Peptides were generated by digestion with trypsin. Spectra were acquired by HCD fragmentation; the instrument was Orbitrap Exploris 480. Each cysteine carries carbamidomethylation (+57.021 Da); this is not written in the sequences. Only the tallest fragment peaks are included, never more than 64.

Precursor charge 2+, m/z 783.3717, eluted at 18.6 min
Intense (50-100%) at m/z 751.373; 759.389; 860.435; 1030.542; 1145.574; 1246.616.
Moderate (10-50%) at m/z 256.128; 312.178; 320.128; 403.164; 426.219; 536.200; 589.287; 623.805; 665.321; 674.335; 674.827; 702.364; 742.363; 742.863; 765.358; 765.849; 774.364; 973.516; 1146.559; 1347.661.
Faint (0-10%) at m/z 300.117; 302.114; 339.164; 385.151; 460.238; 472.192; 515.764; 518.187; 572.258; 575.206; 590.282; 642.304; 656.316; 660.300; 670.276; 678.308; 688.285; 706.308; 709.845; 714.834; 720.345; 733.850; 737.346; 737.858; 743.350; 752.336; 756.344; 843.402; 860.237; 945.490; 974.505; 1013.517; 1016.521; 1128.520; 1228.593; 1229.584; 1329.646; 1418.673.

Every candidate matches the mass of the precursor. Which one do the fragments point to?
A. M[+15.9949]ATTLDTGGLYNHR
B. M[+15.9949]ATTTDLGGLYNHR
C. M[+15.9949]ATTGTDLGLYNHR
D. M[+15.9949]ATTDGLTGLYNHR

D

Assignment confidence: very strong, 99%
Identified fragments: 312.178 y2; 426.219 y3; 589.287 y4; 702.364 y5; 759.389 y6; 860.435 y7; 973.516 y8; 1030.542 y9; 1145.574 y10; 1246.616 y11; 623.805 y11^2; 1347.661 y12; 674.335 y12^2; 709.845 y13^2; 320.128 b3; 536.200 b5; 706.308 b7; 572.258 y4-NH3; 742.363 y6-NH3; 843.402 y7-NH3; 1013.517 y9-NH3; 1228.593 y11-H2O; 1229.584 y11-NH3; 1329.646 y12-H2O; 665.321 y12-H2O^2; 256.128 b3-CH4SO; 302.114 b3-H2O; 403.164 b4-H2O; 518.187 b5-H2O; 575.206 b6-H2O; 642.304 b7-CH4SO; 678.308 a7; 751.373 parent-CH4SO^2; 774.364 parent-H2O^2